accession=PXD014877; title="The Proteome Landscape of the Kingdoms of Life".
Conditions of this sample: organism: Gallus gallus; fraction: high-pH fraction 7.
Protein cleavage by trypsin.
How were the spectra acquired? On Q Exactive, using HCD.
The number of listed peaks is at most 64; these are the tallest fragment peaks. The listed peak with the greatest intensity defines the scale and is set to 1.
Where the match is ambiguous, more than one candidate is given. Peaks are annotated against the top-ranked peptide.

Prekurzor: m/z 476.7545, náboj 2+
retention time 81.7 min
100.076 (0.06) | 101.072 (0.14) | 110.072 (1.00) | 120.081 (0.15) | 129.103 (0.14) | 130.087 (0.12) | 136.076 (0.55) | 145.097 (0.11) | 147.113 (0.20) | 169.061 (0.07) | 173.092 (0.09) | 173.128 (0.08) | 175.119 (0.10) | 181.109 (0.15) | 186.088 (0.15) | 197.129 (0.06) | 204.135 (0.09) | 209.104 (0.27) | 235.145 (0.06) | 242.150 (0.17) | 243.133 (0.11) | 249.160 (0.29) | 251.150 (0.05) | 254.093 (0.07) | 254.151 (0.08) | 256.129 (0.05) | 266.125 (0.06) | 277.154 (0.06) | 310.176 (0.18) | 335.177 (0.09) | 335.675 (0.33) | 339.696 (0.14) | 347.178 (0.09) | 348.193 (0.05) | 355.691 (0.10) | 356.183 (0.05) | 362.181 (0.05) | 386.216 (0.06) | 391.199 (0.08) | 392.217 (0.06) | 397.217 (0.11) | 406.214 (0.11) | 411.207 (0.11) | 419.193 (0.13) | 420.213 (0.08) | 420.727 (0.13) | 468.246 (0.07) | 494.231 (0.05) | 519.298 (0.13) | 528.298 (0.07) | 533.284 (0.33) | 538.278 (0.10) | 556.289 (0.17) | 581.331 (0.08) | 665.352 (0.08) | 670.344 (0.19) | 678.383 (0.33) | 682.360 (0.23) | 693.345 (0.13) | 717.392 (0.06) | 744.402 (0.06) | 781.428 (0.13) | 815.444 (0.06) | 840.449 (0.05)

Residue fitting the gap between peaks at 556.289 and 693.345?
The observed gap, 137.056, agrees with the residue mass of histidine (H), 137.059.

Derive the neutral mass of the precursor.
It is 951.494 Da, since (m/z − 1.00728) × 2 gives that value.

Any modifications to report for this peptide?
No modifications to list.

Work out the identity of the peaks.
101.072 immonium Q
110.072 immonium H
120.081 immonium F
181.109 a2+
209.104 b2+
242.150 y2-H2O+
243.133 y2-NH3+
347.178 b6++
348.193 internal FSL
397.217 y3+
411.207 b7++
468.246 precursor-NH3++
528.298 a5+
538.278 b5-H2O+
556.289 b5+
665.352 a6+
693.345 b6+
744.402 y6+
815.444 y7+

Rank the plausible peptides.
HAFSLHQL [0.98]

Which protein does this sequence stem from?
Ubiquitin carboxyl-terminal hydrolase (USP5, A0A8V0ZUX9, Gallus gallus), residues 178 to 185.

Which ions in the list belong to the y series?
y3, y6 and y7.

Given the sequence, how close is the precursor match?
Theory gives m/z 476.7536; the error is then +1.9 ppm.